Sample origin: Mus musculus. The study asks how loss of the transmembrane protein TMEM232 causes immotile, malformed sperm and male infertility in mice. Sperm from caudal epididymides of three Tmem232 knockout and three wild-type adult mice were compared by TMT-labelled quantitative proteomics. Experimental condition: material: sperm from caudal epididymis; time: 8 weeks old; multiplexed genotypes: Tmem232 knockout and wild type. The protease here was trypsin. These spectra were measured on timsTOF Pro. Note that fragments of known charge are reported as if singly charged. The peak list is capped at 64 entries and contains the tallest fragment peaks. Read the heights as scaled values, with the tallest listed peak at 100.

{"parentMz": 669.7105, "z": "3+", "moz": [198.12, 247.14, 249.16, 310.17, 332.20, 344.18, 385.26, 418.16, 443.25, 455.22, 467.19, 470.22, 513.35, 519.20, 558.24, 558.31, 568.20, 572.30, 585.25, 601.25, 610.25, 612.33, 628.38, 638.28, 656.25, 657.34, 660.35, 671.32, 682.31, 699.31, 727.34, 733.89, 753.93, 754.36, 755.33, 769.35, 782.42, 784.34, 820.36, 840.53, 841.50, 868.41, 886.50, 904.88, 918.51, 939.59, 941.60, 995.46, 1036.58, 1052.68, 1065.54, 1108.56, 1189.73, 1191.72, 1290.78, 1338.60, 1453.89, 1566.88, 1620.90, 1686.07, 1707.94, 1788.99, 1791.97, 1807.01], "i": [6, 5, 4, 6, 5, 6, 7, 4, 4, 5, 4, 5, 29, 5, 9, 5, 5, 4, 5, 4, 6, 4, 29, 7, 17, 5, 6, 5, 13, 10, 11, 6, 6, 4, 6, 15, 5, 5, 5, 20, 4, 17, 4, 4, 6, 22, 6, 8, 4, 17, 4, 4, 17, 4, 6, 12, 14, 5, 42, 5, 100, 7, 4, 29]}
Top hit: SLVSGGTDTHLVLVDLRPK, secure
PTMs: none
Formula: C88H151N25O28
Calculated mass: 2006.1160 Da
Precursor error: -3.2 ppm
Backbone bonds with an ion: 11 of 18
Protein: Serine hydroxymethyltransferase, mitochondrial (Shmt2, Q9CZN7)
Residues: 371-389
Organism: Mus musculus
Neutral mass: 2006.110 Da
Specificity: one end was not made by the enzyme
Peak labels:
  513.35 y4
  628.38 y5
  753.93 y13^2
  840.53 y7
  939.59 y8
  1052.68 y9
  1189.73 y10
  1290.78 y11
  1620.90 y15
  1707.94 y16
  1788.99 y17-18
  1807.01 y17